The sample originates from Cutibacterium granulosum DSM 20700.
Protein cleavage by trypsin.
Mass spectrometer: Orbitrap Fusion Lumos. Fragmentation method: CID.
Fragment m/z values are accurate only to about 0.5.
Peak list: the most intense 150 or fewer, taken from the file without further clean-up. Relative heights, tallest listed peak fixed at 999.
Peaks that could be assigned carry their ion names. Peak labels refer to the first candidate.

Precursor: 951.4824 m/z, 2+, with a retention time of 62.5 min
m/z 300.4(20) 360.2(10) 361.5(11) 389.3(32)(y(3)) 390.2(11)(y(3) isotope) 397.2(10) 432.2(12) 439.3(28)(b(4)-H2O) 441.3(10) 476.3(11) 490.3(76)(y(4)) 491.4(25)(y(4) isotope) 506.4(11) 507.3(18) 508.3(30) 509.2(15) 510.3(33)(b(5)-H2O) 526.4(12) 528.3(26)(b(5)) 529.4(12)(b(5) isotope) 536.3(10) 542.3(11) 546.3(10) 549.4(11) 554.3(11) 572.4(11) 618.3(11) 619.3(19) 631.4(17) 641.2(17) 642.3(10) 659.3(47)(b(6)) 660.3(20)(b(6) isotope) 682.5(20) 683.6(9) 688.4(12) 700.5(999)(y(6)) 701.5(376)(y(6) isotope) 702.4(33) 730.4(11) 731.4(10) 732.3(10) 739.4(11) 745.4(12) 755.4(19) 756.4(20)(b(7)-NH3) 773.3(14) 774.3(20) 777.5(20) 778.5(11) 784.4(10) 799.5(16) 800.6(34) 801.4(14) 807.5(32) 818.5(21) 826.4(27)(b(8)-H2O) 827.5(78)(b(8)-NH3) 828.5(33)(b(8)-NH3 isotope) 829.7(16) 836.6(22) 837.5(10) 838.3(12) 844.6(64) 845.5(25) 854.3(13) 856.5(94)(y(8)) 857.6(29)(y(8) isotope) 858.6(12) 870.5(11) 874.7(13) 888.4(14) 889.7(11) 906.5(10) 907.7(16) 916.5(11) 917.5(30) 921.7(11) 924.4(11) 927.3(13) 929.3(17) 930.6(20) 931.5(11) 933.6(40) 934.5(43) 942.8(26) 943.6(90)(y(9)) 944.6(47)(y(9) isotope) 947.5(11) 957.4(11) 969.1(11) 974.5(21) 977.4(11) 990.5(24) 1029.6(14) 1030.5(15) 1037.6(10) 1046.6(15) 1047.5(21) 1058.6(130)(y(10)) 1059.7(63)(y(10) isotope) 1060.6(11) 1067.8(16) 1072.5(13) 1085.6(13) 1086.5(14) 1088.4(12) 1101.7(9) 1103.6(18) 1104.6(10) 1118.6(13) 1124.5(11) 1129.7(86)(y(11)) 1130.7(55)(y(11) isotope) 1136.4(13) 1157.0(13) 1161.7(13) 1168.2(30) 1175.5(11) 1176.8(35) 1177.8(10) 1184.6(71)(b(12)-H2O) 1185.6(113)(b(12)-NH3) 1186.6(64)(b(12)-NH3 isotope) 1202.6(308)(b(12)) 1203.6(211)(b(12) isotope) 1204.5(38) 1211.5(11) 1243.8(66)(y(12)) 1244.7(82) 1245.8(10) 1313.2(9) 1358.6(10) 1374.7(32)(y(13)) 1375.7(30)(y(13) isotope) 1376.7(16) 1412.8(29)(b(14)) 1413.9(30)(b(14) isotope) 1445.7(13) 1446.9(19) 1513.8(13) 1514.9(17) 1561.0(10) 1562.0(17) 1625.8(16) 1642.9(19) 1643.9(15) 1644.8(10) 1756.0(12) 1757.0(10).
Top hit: EVLDAMNADSGVPLTELK [0.99]
Modified residues: none
Theoretical neutral mass: 1900.9452 Da
Precursor mass error: +2.7 ppm
Matched intensity: 64%
Bond coverage: 9 of 17
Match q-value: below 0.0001
Precursor neutral mass: 1900.950 Da
Residues the ladder does not order: E1-A5, G11-V12, P13-L14, E16-K18